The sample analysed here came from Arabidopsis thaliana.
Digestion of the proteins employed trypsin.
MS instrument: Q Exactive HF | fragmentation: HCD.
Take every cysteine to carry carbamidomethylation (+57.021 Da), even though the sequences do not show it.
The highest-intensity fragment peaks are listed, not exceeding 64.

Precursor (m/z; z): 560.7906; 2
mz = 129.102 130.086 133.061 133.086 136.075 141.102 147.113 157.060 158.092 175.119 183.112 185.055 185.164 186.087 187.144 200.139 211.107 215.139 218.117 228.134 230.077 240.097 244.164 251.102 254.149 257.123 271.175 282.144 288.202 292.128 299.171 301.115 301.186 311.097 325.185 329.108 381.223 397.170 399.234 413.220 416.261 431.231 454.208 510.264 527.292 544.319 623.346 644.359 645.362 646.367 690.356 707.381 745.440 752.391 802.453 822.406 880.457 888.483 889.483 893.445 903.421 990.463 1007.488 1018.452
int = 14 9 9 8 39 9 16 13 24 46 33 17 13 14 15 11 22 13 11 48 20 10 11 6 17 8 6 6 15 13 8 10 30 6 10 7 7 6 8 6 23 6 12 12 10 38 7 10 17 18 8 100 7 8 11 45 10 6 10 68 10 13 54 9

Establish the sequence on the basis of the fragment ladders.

Precursor m/z 560.7906 at 2+ works out to 1119.567 Da neutral mass.

y fragments, read from the C-terminus, starting with one water and one proton (19.018):
y1 175.119: +156.101 = R
y2 288.202: +113.083 = L/I
y3 416.261: +128.059 = Q
y4 544.319: +128.058 = Q
y5 707.381: +163.062 = Y
y6 822.406: +115.025 = D
y7 893.445: +71.039 = A
y8 1007.488: +114.043 = N
The whole peptide (MH+) lies 113.09 above the last y ion, matching L/I

Stepping through the b ions from the N-terminus, beginning from a proton (1.007):
b2 228.134: +227.127 = a gap that may be A + R, or L/I + N, or Q + V (this step gives no order)
b3 299.171: +71.037 = A

Matched peptide: INADYQQLR. Calculated mass: 1119.567 Da. The steps do not tell L from I, so the letters chosen there are not shown by the ladders.

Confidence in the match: 0.99
Assignments: 175.119: y1, 288.202: y2, 416.261: y3, 544.319: y4, 707.381: y5, 822.406: y6, 893.445: y7, 1007.488: y8, 228.134: b2, 299.171: b3, 158.092: y1-17, 399.234: y3-17, 527.292: y4-17, 690.356: y5-17, 990.463: y8-17, 211.107: b2-17, 282.144: b3-17, 397.170: b4-17, 200.139: a2, 271.175: a3, 186.087: internal NA, 257.123: internal QQ, 292.128: internal YQ, 301.115: internal NAD, 136.075: immonium Y